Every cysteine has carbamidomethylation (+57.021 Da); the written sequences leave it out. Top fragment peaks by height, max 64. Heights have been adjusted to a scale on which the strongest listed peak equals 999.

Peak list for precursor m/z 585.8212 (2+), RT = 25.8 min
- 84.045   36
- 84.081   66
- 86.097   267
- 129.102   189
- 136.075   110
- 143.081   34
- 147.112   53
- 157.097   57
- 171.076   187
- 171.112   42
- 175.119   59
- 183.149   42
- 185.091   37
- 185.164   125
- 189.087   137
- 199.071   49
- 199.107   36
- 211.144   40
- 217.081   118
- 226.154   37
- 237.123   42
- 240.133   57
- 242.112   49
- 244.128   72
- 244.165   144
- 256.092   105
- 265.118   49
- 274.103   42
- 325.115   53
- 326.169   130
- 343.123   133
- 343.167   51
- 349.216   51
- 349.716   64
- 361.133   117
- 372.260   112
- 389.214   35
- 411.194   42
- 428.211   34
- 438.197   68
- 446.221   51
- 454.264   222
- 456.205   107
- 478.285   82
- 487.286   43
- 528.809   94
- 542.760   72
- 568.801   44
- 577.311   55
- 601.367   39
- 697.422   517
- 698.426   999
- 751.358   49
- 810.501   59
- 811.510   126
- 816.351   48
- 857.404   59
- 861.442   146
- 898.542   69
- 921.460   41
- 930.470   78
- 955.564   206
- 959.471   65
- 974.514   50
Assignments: 147.11 y1, 244.17 y2, 372.26 y3, 487.29 y4, 697.42 y6, 349.22 y6^2, 810.50 y7, 217.08 b2, 274.10 b3, 361.13 b4, 129.10 y1-18, 226.15 y2-18, 199.07 b2-18, 256.09 b3-18, 343.12 b4-18, 456.21 b5-18, 189.09 a2, 577.31 precursor-17^2, 326.17 int. PLD, 454.26 int. PLDK, 84.08 imm K-17, 86.10 imm L/I
Top candidate: N[+0.9840]TGSLPLDKPK
Conf.: 98%
Alternative assignments: none found
Modifications: deamidation on N1
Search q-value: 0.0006
Source protein: Beta-glucosidase cel3A (SMACR_04515, A0A8S8ZR20)
Measured neutral mass: 1169.628 Da
Residues whose order the peaks leave open: N1-T2, P6-L7

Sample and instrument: Origin (species): Sordaria macrospora. Conditions of this sample: strain: R19027 (wild type); genotype: wild type; genome: PRJNA391581; material: mycelium; time: 7 days; medium: BMM liquid medium; method: trypsin digestion, pH 8. The protease used was trypsin.